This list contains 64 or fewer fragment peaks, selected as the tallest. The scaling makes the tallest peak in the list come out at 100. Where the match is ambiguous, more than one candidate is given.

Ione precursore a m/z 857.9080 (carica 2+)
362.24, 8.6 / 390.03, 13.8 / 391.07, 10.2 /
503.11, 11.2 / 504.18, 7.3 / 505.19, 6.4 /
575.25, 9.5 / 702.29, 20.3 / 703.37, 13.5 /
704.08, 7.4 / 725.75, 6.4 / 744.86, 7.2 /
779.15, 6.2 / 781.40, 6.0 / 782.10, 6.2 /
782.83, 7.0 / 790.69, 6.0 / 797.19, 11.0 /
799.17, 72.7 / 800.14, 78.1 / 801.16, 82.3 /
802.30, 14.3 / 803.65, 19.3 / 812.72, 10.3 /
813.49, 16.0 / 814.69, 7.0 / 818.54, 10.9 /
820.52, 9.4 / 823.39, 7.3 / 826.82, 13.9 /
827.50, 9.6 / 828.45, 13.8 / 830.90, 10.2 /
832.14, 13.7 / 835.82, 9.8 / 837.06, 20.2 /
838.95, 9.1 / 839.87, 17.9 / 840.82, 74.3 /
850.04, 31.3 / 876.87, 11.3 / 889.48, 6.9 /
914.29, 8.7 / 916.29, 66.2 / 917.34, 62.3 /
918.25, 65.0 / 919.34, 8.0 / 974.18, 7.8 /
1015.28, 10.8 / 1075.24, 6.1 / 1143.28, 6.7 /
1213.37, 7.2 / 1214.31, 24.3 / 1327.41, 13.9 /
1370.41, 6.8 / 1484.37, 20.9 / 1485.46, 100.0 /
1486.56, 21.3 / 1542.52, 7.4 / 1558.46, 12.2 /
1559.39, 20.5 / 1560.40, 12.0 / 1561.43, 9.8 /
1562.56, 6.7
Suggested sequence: unknown
Observed mass: 1713.801 Da

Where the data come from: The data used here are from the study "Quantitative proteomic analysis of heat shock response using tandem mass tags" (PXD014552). Origin (species): Saccharomyces cerevisiae. Reduction (TCEP), alkylation (iodoacetamide), chloroform-methanol cleanup, trypsin digestion, Sep-Pak desalting, TMT 2-plex labelling, basic-pH C18 fractionation into super-fractions, nano-LC C18 on Orbitrap Fusion/Lumos with CID MS2 ion trap and SPS-HCD MS3 (multinotch). Sample details: run type: fraction series; method: TMT 2-plex, multinotch SPS-MS3, Orbitrap Fusion; fraction: fraction 14. MS2 resolution: low (0.5 m/z tolerance).